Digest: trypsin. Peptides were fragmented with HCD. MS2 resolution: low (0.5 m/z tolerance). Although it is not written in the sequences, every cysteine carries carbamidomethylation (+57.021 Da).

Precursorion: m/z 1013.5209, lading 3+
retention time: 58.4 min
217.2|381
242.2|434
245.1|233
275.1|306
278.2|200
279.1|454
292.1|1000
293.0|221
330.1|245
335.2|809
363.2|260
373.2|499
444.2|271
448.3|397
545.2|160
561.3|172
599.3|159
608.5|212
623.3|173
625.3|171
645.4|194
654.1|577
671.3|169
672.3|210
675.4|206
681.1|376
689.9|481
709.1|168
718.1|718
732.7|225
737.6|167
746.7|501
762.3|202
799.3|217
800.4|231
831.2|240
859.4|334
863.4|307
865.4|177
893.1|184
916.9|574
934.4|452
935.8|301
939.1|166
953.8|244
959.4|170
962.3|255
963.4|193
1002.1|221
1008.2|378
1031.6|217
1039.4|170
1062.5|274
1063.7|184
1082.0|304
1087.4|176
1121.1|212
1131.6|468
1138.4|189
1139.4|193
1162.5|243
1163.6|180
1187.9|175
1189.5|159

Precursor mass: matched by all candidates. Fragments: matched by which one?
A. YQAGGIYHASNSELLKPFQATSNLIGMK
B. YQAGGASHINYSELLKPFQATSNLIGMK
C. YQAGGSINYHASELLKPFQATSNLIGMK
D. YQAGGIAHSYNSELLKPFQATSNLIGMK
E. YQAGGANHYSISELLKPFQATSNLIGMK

Answer E: YQAGGANHYSISELLKPFQATSNLIGMK. How many b and y ions does each candidate match? 21 for A, 20 for B, 20 for C, 22 for D and 25 for E.

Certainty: very strong
Peak assignments: 278.2 = y2, 292.1 = b2, 335.2 = y3, 363.2 = b3, 448.3 = y4, 561.3 = y5, 625.3 = b12²⁺, 675.4 = y6, 689.9 = b13²⁺, 718.1 = y13²⁺, 746.7 = b14²⁺, 762.3 = y7, 799.3 = b8, 831.2 = y15²⁺ or y22³⁺, 863.4 = y8, 934.4 = y9, 939.1 = y17²⁺, 962.3 = b9, 963.4 = b9 M+1, 1039.4 = y19²⁺, 1062.5 = y10, 1121.1 = y20²⁺, 1162.5 = b11, 1163.6 = b11 M+1